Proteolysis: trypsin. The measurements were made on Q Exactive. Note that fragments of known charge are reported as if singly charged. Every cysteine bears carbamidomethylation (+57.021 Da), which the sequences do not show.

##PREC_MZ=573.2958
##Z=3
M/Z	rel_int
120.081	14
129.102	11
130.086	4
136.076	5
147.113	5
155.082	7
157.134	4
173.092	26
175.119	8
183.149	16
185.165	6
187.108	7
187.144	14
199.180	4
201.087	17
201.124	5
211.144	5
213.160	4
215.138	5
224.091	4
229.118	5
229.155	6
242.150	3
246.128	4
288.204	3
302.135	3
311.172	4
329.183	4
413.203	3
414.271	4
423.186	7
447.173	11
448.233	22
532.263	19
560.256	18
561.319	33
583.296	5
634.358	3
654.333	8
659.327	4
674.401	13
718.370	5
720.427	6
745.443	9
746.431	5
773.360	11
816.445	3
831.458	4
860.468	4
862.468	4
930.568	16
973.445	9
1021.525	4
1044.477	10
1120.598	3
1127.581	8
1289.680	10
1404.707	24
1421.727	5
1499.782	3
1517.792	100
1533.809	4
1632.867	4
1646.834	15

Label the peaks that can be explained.
175.119 (y1 +R), 288.204 (y2 +I), 448.233 (y3 +C), 561.319 (y4 +I), 674.401 (y5 +L), 745.443 (y6 +A), 860.468 (y7 +D), 1289.680 (y10 +RLC), 1404.707 (y11 +D), 1517.792 (y12 +L), 1646.834 (y13 +E), 201.087 (b2 +AE), 973.445 (b8), 1044.477 (b9 +A), 1499.782 (y12-H2O), 173.092 (a2), 201.124 (internal LD-CO), 229.118 (internal LD)

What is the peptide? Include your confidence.
AELDRLCDALICIR, probability 0.99

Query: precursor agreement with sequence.
Theoretical m/z 573.2956; mass error +0.3 ppm.

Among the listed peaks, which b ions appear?
b2, b8 and b9.